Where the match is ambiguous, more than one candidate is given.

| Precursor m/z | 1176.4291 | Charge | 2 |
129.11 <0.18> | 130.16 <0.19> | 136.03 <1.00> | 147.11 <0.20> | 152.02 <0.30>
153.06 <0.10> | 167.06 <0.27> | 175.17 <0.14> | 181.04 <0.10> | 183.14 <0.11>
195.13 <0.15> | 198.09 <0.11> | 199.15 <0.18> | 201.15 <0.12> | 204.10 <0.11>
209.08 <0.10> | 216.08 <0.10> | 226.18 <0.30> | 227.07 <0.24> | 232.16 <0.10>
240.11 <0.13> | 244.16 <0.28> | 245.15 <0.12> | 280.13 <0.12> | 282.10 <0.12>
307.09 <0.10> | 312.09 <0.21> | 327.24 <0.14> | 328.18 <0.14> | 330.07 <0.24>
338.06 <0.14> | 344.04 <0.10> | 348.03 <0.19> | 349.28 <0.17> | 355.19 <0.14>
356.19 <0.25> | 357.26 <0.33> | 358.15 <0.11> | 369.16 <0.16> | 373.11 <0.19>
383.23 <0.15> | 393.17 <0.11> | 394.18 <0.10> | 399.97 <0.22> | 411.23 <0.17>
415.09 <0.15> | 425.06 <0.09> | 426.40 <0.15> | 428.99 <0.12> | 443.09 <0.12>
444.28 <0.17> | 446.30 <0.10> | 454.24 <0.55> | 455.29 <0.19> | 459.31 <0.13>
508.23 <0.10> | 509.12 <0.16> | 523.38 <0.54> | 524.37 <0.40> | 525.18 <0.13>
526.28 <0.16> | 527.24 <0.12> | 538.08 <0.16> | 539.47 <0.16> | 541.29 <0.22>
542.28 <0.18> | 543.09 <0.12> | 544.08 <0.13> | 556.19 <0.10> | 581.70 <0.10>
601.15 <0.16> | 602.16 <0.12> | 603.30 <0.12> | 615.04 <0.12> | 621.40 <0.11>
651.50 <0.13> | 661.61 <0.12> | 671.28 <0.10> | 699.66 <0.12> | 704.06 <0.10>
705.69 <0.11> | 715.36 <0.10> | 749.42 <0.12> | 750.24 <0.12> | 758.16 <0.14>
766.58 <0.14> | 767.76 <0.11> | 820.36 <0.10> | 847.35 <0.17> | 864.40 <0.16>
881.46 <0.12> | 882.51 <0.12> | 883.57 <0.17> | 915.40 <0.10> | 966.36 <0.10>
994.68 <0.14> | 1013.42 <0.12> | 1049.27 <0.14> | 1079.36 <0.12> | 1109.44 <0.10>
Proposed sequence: QDEMDES(+79.97)DDDLDDKPS(+79.97)PIK (0.99)
Mass error: -0.0 ppm
Share of listed intensity explained: 21%
Bonds covered: 7 of 18
Protein match: Arf-GAP with SH3 domain, ANK repeat and PH domain-containing protein 1 (Asap1, Q9QWY8)
Position in protein: 726-744
Measured neutral mass: 2350.844 Da
Fragment matches: 147.11 y1; 357.26 y3; 621.40 y5; 749.42 y6; 864.40 y7; 244.16 b2; 373.11 b3; 129.11 y1-H2O; 523.38 y5-H3PO4; 651.50 y6-H3PO4; 881.46 y8-H3PO4; 226.18 b2-H2O; 355.19 b3-H2O; 356.19 b3-NH3; 601.15 b5-H2O; 216.08 a2; 358.15 y3 isotope

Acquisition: The sample originates from Mus musculus. Tandem mass spectra were obtained on Orbitrap Fusion Lumos. Expect fragment mass errors of up to 0.5 m/z.